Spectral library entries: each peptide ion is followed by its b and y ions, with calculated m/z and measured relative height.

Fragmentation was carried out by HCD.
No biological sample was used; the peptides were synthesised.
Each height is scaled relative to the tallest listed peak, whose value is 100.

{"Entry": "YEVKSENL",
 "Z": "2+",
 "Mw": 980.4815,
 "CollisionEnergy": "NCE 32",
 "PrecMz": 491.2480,
 "peaks": [[132.102, 34, "y1"], [246.145, 17, "y2"], [293.113, 100, "b2"], [368.679, 2, "b6^2"], [392.182, 19, "b3"], [462.219, 7, "y4"], [520.277, 6, "b4"], [590.314, 39, "y5"], [607.309, 10, "b5"], [689.383, 79, "y6"], [736.351, 15, "b6"], [818.425, 27, "y7"], [850.394, 16, "b7"]]}

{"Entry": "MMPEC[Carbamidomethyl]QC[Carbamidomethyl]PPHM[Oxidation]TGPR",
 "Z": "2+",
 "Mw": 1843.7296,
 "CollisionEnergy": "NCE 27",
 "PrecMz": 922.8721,
 "peaks": [[263.088, 1, "b2"], [329.193, 1, "y3"], [430.241, 1, "y4"], [577.276, 1, "y5"], [678.784, 4, "y11^2"], [777.273, 1, "b6"], [791.832, 100, "y13^2"], [811.388, 4, "y7"], [857.352, 3, "y14^2"], [908.441, 25, "y8"], [937.303, 9, "b7"], [1068.471, 7, "y9"], [1196.530, 2, "y10"], [1582.656, 1, "y13"]]}

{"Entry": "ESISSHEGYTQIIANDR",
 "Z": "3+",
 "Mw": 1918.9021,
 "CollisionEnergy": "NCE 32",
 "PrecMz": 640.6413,
 "peaks": [[175.119, 21, "y1"], [217.082, 7, "b2"], [290.146, 2, "y2"], [294.659, 5, "y5^2"], [404.189, 14, "y3"], [475.226, 68, "y4"], [588.310, 100, "y5"], [610.265, 3, "b11^2"], [640.318, 66, "y11^2"], [701.394, 44, "y6"], [708.847, 3, "y12^2"], [770.332, 3, "b7"], [795.879, 3, "y14^2"], [827.353, 6, "b8"], [829.453, 12, "y7"], [852.421, 4, "y15^2"], [930.500, 4, "y8"], [990.416, 8, "b9"], [1091.464, 5, "b10"], [1150.585, 3, "y10"], [1219.523, 12, "b11"], [1279.628, 3, "y11"], [1332.607, 3, "b12"]]}

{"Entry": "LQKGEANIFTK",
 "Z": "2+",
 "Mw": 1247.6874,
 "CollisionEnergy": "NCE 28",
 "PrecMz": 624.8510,
 "peaks": [[147.113, 9, "y1"], [242.150, 41, "b2"], [248.160, 18, "y2"], [370.245, 2, "b3"], [395.229, 14, "y3"], [427.266, 3, "b4"], [427.740, 1, "b8^2"], [504.280, 64, "y9^2"], [508.313, 4, "y4"], [551.798, 2, "b10^2"], [556.309, 4, "b5"], [568.309, 12, "y10^2"], [622.356, 5, "y5"], [693.393, 12, "y6"], [741.389, 4, "b7"], [822.436, 10, "y7"], [854.473, 6, "b8"], [879.457, 89, "y8"], [1001.541, 6, "b9"], [1007.552, 100, "y9"], [1102.589, 4, "b10"]]}

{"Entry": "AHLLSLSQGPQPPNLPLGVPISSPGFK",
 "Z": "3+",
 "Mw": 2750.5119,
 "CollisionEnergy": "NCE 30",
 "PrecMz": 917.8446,
 "peaks": [[147.113, 2, "y1"], [209.103, 16, "b2"], [294.181, 2, "y2"], [322.187, 25, "b3"], [351.203, 2, "y3"], [416.732, 9, "y8^2"], [435.271, 12, "b4"], [448.255, 28, "y4"], [454.253, 2, "b9^2"], [466.266, 1, "y9^2"], [502.780, 1, "b10^2"], [522.303, 10, "b5"], [535.287, 8, "y5"], [566.809, 2, "b11^2"], [599.845, 8, "y12^2"], [615.336, 3, "b12^2"], [622.320, 14, "y6"], [635.388, 15, "b6"], [656.387, 3, "y13^2"], [663.862, 1, "b13^2"], [720.883, 3, "b14^2"], [722.420, 9, "b7"], [735.404, 3, "y7"], [761.935, 3, "y15^2"], [777.425, 13, "b15^2"], [810.461, 100, "y16^2"], [825.952, 1, "b16^2"], [832.456, 91, "y8"], [850.478, 13, "b8"], [907.500, 20, "b9"], [911.005, 1, "b18^2"], [931.525, 5, "y9"], [951.528, 3, "y19^2"], [960.539, 1, "b19^2"], [988.546, 20, "y10"], [1004.552, 2, "b10"], [1101.630, 5, "y11"], [1132.611, 47, "b11"], [1198.683, 59, "y12"], [1229.664, 2, "b12"], [1229.676, 2, "b25^2"], [1311.767, 3, "y13"], [1425.810, 2, "y14"], [1440.759, 3, "b14"], [1522.863, 8, "y15"], [1553.844, 7, "b15"], [1619.916, 6, "y16"]]}

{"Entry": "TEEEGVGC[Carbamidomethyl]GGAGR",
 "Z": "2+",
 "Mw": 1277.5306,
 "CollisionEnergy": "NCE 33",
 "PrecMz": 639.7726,
 "peaks": [[175.119, 8, "y1"], [231.098, 48, "b2"], [232.140, 5, "y2"], [360.140, 16, "b3"], [360.199, 4, "y4"], [417.220, 15, "y5"], [489.183, 2, "b4"], [546.204, 3, "b5"], [577.251, 11, "y6"], [634.273, 100, "y7"], [733.341, 15, "y8"], [790.362, 50, "y9"], [919.405, 26, "y10"], [1048.448, 32, "y11"]]}

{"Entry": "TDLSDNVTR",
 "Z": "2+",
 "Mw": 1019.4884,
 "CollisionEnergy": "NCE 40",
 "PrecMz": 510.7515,
 "peaks": [[175.119, 53, "y1"], [217.082, 57, "b2"], [276.167, 12, "y2"], [375.235, 7, "y3"], [489.278, 60, "y4"], [604.305, 30, "y5"], [691.337, 100, "y6"], [804.421, 46, "y7"], [919.448, 11, "y8"]]}